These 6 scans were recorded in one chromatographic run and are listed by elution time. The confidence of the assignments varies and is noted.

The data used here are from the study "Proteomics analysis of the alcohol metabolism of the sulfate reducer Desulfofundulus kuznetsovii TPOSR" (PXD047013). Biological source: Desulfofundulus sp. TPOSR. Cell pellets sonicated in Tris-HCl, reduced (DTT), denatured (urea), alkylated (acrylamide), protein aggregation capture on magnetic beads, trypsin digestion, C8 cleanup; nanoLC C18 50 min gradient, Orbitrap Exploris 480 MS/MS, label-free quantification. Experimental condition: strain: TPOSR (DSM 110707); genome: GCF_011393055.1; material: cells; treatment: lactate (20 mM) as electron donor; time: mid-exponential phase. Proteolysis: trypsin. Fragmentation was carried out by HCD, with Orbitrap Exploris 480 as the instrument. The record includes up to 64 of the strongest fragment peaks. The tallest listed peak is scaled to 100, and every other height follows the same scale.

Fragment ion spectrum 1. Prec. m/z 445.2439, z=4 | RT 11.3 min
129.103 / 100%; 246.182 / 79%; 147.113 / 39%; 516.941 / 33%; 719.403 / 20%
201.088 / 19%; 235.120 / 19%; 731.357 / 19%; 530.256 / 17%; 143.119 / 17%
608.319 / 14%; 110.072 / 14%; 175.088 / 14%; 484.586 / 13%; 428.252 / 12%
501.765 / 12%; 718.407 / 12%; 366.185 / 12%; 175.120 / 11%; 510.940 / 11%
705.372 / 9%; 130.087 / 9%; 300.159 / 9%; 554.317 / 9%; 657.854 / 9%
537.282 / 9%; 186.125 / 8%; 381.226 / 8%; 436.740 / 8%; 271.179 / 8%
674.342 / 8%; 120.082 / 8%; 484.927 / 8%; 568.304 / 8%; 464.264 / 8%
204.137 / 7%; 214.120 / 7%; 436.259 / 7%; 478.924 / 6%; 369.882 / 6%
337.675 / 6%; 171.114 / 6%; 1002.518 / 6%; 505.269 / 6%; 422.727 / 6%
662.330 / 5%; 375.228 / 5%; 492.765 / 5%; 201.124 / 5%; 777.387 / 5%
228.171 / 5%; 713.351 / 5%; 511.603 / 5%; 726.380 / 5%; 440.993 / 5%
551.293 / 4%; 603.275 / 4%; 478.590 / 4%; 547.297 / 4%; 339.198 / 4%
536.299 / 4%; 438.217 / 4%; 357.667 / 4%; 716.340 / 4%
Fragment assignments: 147.113: y1; 204.137: y2; 438.217: y4; 537.282: y5; 674.342: y6; 337.675: y6 2+; 731.357: y7; 366.185: y7 2+; 422.727: y8 2+; 1002.518: y10; 501.765: y10 2+; 551.293: y11 2+; 608.319: y12 2+; 657.854: y13 2+; 726.380: y14 2+; 484.586: y14 3+; 516.941: y15 3+; 464.264: b4; 339.198: b6 2+; 129.103: y1-H2O; 130.087: y1-NH3; 186.125: y2-H2O; 713.351: y7-H2O; 357.667: y7-NH3 2+; 492.765: y10-H2O 2+; 440.993: prec-NH3 4+; 110.072: imm. H
Possible identities:
* TKPHVNVGTIGHVD[Dehydrated]HGK (prob. 0.85)
* other (prob. 0.15)
Mass error: +4.6 ppm | Bond coverage: 13 of 16

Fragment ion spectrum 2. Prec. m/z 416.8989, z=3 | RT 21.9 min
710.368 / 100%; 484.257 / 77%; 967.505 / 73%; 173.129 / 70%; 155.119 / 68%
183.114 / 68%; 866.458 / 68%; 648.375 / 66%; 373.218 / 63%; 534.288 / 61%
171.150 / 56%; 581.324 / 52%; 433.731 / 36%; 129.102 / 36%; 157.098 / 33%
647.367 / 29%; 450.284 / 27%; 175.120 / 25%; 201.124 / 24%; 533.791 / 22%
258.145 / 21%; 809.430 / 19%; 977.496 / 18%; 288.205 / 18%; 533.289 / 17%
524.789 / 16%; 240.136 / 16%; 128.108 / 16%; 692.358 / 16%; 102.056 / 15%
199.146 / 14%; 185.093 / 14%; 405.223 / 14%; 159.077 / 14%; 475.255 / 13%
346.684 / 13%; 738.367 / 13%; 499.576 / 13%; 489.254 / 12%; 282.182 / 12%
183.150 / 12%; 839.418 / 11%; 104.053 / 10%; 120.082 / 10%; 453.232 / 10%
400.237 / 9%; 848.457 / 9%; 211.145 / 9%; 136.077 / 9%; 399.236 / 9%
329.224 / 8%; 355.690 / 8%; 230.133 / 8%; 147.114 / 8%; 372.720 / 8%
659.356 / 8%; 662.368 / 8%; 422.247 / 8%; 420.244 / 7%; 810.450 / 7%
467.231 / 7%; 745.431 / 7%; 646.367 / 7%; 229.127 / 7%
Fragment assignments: 147.114: y1; 450.284: y3; 581.324: y4; 710.368: y5; 355.690: y5 2+; 809.430: y6; 405.223: y6 2+; 866.458: y7; 433.731: y7 2+; 967.505: y8; 484.257: y8 2+; 533.791: y9 2+; 183.114: b2; 282.182: b3; 129.102: y1-H2O; 692.358: y5-H2O; 346.684: y5-H2O 2+; 475.255: y8-H2O 2+; 524.789: y9-H2O 2+; 155.119: a2; 157.098: internal-GV; 159.077: internal-TG; 171.150: internal-VV-CO; 173.129: internal-VT-CO; 199.146: internal-VV; 201.124: internal-VT; 240.136: internal-VTG-H2O; 258.145: internal-VTG; 102.056: imm. E; 104.053: imm. M; 120.082: imm. F
Possible identities:
* T[Dehydrated]VVTGVEMFRK (prob. 0.80)
* other (prob. 0.20)

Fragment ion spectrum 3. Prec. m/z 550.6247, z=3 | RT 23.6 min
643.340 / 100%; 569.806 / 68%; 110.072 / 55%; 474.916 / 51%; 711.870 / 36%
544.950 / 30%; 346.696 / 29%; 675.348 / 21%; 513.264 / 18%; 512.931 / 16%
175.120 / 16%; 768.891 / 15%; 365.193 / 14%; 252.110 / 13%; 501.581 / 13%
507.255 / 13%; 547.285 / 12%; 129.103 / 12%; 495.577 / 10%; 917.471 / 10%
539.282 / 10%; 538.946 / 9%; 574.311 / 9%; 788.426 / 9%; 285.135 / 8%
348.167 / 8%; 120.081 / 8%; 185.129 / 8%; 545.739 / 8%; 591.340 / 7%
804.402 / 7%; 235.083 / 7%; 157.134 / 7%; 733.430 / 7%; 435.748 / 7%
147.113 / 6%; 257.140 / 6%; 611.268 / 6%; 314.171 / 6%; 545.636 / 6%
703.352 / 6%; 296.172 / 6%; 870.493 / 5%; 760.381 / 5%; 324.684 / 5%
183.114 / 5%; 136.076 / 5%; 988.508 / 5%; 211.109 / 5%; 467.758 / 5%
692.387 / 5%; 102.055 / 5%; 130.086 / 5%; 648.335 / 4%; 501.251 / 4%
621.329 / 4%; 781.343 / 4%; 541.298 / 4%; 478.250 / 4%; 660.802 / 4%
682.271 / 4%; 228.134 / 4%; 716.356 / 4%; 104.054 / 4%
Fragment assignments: no ion series assigned
Possible identities: not identified

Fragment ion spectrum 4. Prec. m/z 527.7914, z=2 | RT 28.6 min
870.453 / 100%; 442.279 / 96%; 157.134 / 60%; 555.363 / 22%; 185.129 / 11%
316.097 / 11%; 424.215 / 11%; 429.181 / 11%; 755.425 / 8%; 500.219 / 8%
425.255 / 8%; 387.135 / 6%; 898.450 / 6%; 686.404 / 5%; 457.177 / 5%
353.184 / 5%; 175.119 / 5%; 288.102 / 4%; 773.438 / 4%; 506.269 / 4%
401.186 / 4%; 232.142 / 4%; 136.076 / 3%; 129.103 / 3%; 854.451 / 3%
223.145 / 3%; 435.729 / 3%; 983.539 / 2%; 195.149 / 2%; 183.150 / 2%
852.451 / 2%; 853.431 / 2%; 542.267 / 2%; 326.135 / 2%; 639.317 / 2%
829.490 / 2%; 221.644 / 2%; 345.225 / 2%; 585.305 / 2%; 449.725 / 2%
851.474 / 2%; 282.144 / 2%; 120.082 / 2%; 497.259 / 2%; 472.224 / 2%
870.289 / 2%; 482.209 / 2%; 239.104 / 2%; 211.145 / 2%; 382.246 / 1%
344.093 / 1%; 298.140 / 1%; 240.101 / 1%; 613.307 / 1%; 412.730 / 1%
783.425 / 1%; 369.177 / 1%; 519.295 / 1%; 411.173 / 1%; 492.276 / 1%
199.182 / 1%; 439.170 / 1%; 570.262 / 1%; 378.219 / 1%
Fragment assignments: 175.119: y1; 232.142: y2; 345.225: y3; 442.279: y4; 555.363: y5; 686.404: y6; 773.438: y7; 870.453: y8; 435.729: y8 2+; 983.539: y9; 492.276: y9 2+; 185.129: b2; 282.144: b3; 369.177: b4; 500.219: b5; 613.307: b6; 425.255: y4-NH3; 755.425: y7-H2O; 378.219: y7-H2O 2+; 852.451: y8-H2O; 853.431: y8-NH3; 482.209: b5-H2O; 157.134: a2; 472.224: a5; 585.305: a6; 183.150: internal-IP-CO; 211.145: internal-IP; 298.140: internal-ID[Dehydrated]S; 316.097: internal-D[Dehydrated]SM; 429.181: internal-ID[Dehydrated]SM
Possible identities:
* AID[Dehydrated]SMIPIGR (prob. 0.75)
* AIDS[Dehydrated]MIPIGR (prob. 0.15)
Localization is not certain.

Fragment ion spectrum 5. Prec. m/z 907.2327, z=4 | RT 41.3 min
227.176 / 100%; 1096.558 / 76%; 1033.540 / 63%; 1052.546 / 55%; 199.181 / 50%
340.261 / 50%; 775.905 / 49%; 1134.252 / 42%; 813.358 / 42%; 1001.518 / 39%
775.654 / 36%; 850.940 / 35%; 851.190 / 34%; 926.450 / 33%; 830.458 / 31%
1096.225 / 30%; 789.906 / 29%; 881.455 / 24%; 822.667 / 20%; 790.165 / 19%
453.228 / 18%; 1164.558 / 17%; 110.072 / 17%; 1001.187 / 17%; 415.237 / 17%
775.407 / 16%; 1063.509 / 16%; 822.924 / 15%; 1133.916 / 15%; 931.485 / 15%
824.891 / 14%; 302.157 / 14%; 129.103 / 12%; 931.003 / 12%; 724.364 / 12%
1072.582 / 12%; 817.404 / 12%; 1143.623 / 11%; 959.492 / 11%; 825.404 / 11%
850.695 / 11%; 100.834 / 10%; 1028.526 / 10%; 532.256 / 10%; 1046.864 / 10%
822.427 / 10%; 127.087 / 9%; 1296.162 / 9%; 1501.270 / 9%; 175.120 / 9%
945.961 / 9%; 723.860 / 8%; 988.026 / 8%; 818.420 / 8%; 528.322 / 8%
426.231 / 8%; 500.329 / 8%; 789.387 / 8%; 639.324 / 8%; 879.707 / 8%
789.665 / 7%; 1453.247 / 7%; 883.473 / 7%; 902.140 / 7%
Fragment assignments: no ion series assigned
Possible identities: unidentified

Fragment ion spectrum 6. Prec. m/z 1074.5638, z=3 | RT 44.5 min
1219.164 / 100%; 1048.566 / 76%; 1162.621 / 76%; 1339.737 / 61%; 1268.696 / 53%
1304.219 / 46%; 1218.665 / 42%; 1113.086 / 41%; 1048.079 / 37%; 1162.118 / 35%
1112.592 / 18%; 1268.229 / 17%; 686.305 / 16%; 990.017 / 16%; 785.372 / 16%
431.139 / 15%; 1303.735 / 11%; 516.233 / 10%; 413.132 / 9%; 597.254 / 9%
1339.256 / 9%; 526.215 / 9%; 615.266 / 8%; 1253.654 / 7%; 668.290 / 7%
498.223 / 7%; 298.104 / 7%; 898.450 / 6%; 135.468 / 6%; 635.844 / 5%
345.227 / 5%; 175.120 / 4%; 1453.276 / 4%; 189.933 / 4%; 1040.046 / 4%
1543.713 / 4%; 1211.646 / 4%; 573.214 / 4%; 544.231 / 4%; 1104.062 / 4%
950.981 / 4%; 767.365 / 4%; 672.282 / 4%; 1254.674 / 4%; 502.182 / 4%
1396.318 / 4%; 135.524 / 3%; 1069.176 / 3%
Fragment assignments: 175.120: y1; 345.227: y3; 635.844: y11 2+; 1048.566: y20 2+; 1113.086: y21 2+; 1162.621: y22 2+; 1219.164: y23 2+; 1268.696: y24 2+; 1304.219: y25 2+; 1339.737: y26 2+; 431.139: b4; 544.231: b5; 615.266: b6; 686.305: b7; 785.372: b8; 898.450: b9; 1253.654: y11-NH3; 1040.046: y20-NH3 2+; 1104.062: y21-H2O 2+; 298.104: b3-H2O; 413.132: b4-H2O; 526.215: b5-H2O; 597.254: b6-H2O; 668.290: b7-H2O; 767.365: b8-H2O; 516.233: a5
Possible identities:
* EGEDIAAVIVEPVAGN[Deamidated]MGVVPPREGFLEGLR (prob. 0.65)
* other (prob. 0.35)